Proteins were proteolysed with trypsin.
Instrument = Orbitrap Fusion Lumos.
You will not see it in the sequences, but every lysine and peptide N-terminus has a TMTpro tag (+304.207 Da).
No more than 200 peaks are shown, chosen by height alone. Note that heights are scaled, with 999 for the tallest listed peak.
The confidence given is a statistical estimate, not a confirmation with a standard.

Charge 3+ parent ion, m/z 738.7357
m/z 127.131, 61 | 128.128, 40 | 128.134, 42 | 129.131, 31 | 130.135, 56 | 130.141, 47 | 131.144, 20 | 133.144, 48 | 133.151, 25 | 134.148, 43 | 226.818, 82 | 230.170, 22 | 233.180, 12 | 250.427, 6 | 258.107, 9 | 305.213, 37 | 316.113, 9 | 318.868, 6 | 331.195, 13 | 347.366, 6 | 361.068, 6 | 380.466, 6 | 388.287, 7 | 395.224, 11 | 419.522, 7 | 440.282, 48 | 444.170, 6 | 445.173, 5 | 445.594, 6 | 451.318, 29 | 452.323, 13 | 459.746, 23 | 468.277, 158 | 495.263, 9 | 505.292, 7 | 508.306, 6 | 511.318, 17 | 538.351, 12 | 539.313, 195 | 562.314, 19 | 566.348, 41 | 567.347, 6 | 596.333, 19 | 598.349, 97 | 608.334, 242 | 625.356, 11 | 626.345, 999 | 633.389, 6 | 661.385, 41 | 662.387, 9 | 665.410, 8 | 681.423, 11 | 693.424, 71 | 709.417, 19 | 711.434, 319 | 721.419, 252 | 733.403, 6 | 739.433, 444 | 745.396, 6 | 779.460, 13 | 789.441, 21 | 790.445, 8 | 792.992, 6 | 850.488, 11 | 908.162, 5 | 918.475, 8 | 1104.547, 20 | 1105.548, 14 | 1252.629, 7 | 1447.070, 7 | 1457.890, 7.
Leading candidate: EAGVQEADFLANVDK, probability 0.90
Elemental formula: C85[13C]14H158N20[15N]4O32
Monoisotopic mass: 2213.1825 Da
Precursor mass error: +1.2 ppm
Bond coverage: 11 of 14
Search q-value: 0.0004
Order not shown by the fragments: E1-A2, A7-D8, F9-L10
Peak labels: 127.13 tag reporter, 128.13 tag reporter, 128.13 tag reporter, 129.13 tag reporter, 130.14 tag reporter, 130.14 tag reporter, 131.14 tag reporter, 133.14 tag reporter, 133.15 tag reporter, 134.15 tag reporter, 305.21 intact tag, 451.32 y1, 452.32 y1 isotope, 505.29 b2, 562.31 b3, 566.35 y2, 567.35 y2 isotope, 633.39 a4, 661.39 b4, 662.39 b4 isotope, 665.41 y3, 779.46 y4, 789.44 b5, 790.45 b5 isotope, 850.49 y5, 918.48 b6, 1104.55 b8, 1105.55 b8 isotope